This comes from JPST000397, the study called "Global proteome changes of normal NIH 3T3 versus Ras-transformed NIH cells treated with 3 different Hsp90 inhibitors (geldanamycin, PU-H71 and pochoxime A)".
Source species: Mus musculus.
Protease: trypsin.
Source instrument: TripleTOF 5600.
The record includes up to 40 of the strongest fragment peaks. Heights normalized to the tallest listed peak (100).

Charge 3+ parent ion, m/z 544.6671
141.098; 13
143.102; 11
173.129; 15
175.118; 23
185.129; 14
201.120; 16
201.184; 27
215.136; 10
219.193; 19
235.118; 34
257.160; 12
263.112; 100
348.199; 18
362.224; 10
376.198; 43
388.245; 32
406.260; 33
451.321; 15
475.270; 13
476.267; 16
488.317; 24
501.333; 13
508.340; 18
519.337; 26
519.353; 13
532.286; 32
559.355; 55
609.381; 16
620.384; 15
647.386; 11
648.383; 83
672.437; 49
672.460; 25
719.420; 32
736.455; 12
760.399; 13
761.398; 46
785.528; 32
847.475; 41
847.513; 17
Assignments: 175.12 y1, 185.13 internal IA, 257.16 y2-NH3, 406.26 b1, 488.32 y4, 501.33 b2-H2O, 519.34 b2, 559.36 y5, 620.38 a3, 648.38 b3, 672.44 y6, 719.42 b4, 785.53 y7, 847.48 b5
Top candidate: (itraq8)-TLEAQIIALTVR [confident, 99%]
Formula: C66[13C]7H130N19[15N]O21; Precursor error: -7.9 ppm; Intensity explained: 43%; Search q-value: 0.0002; Protein: Small ribosomal subunit protein uS15m (Mrps15, Q9DC71); Neutral mass: 1630.979 Da